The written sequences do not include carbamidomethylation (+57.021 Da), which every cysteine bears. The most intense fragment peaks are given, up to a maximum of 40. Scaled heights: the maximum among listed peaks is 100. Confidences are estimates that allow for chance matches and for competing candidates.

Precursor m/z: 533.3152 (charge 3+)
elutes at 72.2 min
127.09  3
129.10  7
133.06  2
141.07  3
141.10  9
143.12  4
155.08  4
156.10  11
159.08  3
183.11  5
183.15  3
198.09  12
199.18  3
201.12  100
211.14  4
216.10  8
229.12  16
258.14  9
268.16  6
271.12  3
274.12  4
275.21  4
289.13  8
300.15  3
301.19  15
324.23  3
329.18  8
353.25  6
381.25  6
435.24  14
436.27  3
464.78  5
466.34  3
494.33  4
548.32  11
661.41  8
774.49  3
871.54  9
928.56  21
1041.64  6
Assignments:
275.21  y2 +KK
435.24  y3 +C
548.32  y4 +I
661.41  y5 +I
774.49  y6 +L
871.54  y7 +P
436.27  y7^2+
928.56  y8 +G
464.78  y8^2+
1041.64  y9 +I
229.12  b2 +DI
300.15  b3 +A
129.10  y1-H2O
201.12  a2
127.09  int. GP-CO
141.07  int. AS-H2O
155.08  int. GP
159.08  int. AS
183.15  int. PL-CO
198.09  int. ASG-H2O
211.14  int. PL
216.10  int. ASG
258.14  int. SGL
268.16  int. IGP
274.12  int. IC
289.13  int. CK
324.23  int. PLI
329.18  int. IASG
381.25  int. LIGP
Proposed peptide: DIASGLIGPLIICKK
How sure: 99%
Other candidates: none close
Monoisotopic mass: 1596.9273 Da
Backbone bonds with an ion: 10 of 14
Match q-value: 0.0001
Protein's organism: Homo sapiens
Neutral mass: 1596.924 Da

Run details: The study covers Mycobacterium tuberculosis and Homo sapiens. Sample details: extract: FASP tryptic digest. The enzyme used for digestion was trypsin. Instrument and fragmentation method: Q Exactive, HCD.